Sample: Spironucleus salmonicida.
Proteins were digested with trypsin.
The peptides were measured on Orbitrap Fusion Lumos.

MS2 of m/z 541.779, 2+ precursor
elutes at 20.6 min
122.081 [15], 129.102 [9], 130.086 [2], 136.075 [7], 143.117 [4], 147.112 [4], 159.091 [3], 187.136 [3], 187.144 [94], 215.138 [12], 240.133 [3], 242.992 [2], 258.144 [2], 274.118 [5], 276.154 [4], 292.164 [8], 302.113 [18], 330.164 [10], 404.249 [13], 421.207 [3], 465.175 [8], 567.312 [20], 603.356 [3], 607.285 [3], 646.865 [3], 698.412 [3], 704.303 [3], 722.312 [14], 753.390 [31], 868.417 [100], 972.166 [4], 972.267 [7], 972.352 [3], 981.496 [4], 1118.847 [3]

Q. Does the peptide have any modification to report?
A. No.

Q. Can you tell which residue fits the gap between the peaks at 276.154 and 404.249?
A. Taking the difference yields 128.095, in agreement with lysine (K), residue mass 128.095.

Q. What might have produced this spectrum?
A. TIDWYKEK
Certainty: 99%
Could also be: none close

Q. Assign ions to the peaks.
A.
ion	m/z
y1-H2O	129.102
y1-NH3	130.086
imm Y	136.075
y1	147.112
imm W	159.091
a2	187.144
b2	215.138
y2-H2O	258.144
internal DW-CO	274.118
y2	276.154
internal YK	292.164
internal DW	302.113
b3	330.164
y3	404.249
internal YKE	421.207
internal DWY	465.175
y4	567.312
internal WYKE	607.285
y5	753.390
y6	868.417
y7	981.496

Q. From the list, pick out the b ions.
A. b2 and b3.

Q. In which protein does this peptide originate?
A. Kinesin-like protein (SS50377_10194, V6M085), residues 384 to 391.